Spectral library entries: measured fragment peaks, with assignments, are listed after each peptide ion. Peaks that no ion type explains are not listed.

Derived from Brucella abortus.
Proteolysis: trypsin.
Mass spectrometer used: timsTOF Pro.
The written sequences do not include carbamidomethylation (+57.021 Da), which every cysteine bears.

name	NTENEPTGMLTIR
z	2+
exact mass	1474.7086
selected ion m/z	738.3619
#m/z | Relative | Annotation
216.102 | 4 | b2
226.081 | 2 | internal EN-H2O
244.094 | 7 | internal EN
288.202 | 3 | y2
327.131 | 9 | b3-H2O
345.142 | 16 | b3
355.123 | 3 | internal ENE-H2O
373.135 | 7 | internal ENE
389.250 | 12 | y3
459.184 | 6 | b4
474.183 | 6 | internal TENE
500.261 | 3 | y9-H2O^2+
502.335 | 19 | y4
560.234 | 4 | a5
570.214 | 8 | b5-H2O
571.198 | 7 | b5-NH3
588.228 | 54 | b5
601.299 | 2 | internal PTGMLT
621.815 | 3 | y11-H2O^2+
633.373 | 3 | y5
672.331 | 3 | y12-H2O^2+
690.398 | 24 | y6
791.453 | 3 | y7
888.495 | 100 | y8
1017.540 | 25 | y9
1114.565 | 5 | y10-NH3
1131.581 | 30 | y10
1260.645 | 3 | y11
1475.726 | 21 | prec
Estimated probability: 99%

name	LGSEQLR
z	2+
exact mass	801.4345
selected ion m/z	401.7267
#m/z | Relative | Annotation
271.173 | 2 | y2-NH3
274.104 | 2 | internal GSE
336.174 | 3 | y6-H2O^2+
345.138 | 2 | internal SEQ
398.250 | 3 | y3-H2O
399.235 | 10 | y3-NH3
416.263 | 6 | y3
527.295 | 4 | y4-H2O
528.276 | 3 | y4-NH3
545.312 | 6 | y4
632.338 | 25 | y5
671.348 | 11 | y6-H2O
689.357 | 100 | y6
Estimated probability: 99%